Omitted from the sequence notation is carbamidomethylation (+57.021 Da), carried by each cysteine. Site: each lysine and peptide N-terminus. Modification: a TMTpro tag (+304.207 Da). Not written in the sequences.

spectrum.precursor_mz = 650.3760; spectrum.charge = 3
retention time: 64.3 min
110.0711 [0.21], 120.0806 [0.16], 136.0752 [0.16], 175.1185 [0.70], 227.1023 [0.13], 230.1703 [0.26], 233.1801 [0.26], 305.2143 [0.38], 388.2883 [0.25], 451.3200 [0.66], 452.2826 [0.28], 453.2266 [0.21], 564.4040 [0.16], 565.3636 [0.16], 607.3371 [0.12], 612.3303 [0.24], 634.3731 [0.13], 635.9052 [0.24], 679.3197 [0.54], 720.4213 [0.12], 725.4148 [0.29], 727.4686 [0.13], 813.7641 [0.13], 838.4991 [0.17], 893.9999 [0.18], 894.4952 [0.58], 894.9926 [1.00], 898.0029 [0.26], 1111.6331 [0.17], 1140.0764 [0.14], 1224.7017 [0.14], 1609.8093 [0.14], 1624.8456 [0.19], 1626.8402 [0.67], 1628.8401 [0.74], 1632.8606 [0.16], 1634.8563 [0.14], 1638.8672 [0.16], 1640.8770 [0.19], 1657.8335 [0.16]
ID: SGYLLKPEFMR 99%
Mods: only the fixed ones | Calculated mass: 1948.1101 Da | Mass error: -2.0 ppm | Matched intensity: 31% | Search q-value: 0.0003 | Source protein: 1-phosphatidylinositol 4,5-bisphosphate phosphodiesterase beta-3 (PLCB3, Q01970) | Residues: 696-706 | Measured neutral mass: 1948.106 Da
Peak identities:
ion	m/z
y1	175.1185
y5	679.3197
intact tag	305.2143
b4	725.4148
b3	612.3303
b6++	635.9052
y3	453.2266
b5	838.4991
y6	1111.6331
imm F	120.0806
imm Y	136.0752
y7	1224.7017

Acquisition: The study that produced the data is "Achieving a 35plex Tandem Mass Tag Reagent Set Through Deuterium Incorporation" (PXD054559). The biological source of the sample is Homo sapiens. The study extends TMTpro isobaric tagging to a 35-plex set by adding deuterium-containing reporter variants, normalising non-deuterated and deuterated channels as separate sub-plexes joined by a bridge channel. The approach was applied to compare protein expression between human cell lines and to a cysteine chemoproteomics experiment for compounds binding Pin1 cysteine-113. Experimental condition: material: cells. The protein sample was treated with trypsin for digestion. For these spectra the fragmentation method was HCD.